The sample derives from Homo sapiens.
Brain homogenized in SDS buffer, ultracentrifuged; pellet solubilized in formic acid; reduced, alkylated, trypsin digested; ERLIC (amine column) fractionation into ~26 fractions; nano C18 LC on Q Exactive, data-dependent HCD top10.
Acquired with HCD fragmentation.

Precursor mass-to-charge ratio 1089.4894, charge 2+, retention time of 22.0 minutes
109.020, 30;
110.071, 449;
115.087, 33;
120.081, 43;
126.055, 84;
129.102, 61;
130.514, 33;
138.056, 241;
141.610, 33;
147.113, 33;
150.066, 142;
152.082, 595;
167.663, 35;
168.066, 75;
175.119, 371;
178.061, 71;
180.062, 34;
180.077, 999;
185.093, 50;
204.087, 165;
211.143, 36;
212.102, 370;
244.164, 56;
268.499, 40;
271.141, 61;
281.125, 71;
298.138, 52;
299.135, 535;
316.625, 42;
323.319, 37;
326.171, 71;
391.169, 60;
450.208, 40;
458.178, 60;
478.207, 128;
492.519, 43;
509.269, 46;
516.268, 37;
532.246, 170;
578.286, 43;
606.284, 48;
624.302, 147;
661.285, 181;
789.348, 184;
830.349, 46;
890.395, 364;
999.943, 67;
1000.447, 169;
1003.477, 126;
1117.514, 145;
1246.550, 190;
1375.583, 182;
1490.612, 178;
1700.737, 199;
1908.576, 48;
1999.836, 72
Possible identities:
* [Acetyl]-HPNSPLDEENLTQENQDR, probability 99%
Modifications: acetylation on the N-terminus | Monoisotopic mass: 2176.9621 Da | Matched intensity: 73% | Bonds covered: 13 of 17 | Precursor neutral mass: 2176.964 Da | Stretches of unproven order: P2-N3, P5-L6, N15-D17
Interpreted peaks:
109.020, 30 (unassigned);
110.071, 449 (immonium H);
115.087, 33 (unassigned);
120.081, 43 (unassigned);
126.055, 84 (unassigned);
129.102, 61 (unassigned);
130.514, 33 (unassigned);
138.056, 241 (unassigned);
141.610, 33 (unassigned);
147.113, 33 (unassigned);
150.066, 142 (unassigned);
152.082, 595 (a1);
167.663, 35 (unassigned);
168.066, 75 (unassigned);
175.119, 371 (y1);
178.061, 71 (unassigned);
180.062, 34 (unassigned);
180.077, 999 (b1);
185.093, 50 (int SP);
204.087, 165 (unassigned);
211.143, 36 (int PL);
212.102, 370 (int PN);
244.164, 56 (unassigned);
268.499, 40 (unassigned);
271.141, 61 (unassigned);
281.125, 71 (int PNS-H2O);
298.138, 52 (unassigned);
299.135, 535 (int PNS);
316.625, 42 (unassigned);
323.319, 37 (unassigned);
326.171, 71 (int PLD);
391.169, 60 (b3);
450.208, 40 (a4);
458.178, 60 (unassigned);
478.207, 128 (b4);
492.519, 43 (unassigned);
509.269, 46 (int PNSPL);
516.268, 37 (unassigned);
532.246, 170 (y4);
578.286, 43 (unassigned);
606.284, 48 (unassigned);
624.302, 147 (unassigned);
661.285, 181 (y5);
789.348, 184 (y6);
830.349, 46 (unassigned);
890.395, 364 (y7);
999.943, 67 (y17(2+));
1000.447, 169 (unassigned);
1003.477, 126 (y8);
1117.514, 145 (y9);
1246.550, 190 (y10);
1375.583, 182 (y11);
1490.612, 178 (y12);
1700.737, 199 (y14);
1908.576, 48 (unassigned);
1999.836, 72 (unassigned)